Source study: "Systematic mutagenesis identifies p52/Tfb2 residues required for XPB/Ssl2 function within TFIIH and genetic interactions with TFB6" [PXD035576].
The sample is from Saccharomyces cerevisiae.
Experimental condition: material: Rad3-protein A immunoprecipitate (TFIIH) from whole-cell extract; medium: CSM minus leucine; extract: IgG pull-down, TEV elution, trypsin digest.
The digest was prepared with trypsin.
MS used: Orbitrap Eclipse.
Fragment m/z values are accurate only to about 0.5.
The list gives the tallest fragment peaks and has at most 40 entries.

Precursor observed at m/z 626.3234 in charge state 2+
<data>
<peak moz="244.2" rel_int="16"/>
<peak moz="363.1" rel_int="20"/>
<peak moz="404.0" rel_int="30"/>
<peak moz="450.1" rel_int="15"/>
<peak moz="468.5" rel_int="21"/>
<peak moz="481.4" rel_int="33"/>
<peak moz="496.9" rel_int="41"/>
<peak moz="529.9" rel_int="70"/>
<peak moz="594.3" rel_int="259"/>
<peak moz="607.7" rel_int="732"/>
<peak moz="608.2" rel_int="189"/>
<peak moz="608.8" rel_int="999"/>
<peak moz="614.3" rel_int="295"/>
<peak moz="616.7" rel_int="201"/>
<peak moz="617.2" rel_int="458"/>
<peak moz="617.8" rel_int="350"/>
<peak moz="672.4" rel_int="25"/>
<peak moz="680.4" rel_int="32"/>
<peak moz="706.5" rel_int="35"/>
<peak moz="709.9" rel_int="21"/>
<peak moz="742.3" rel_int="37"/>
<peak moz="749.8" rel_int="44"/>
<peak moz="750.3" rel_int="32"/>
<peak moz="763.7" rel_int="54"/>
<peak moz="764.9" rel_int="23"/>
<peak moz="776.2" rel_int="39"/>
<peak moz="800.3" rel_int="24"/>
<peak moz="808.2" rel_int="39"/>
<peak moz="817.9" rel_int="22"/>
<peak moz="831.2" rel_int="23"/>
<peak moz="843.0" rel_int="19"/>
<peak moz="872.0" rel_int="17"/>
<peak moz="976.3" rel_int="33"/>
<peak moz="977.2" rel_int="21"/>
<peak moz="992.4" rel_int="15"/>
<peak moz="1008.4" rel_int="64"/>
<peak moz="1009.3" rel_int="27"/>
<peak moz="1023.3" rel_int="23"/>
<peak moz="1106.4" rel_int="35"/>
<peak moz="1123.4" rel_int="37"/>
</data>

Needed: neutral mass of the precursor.
1250.632 Da. Working: subtract the proton mass 1.00728 from the m/z, then multiply by 2.

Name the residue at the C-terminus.
Lysine, symbol K.

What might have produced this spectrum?
DIYPEMRSIK (probable, 95%)

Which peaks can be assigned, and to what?
* 617.2 = precursor-H2O++
* 763.7 = y6

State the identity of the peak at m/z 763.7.
m/z 763.7: y6, the last 6 residues (EMRSIK), charge 1+.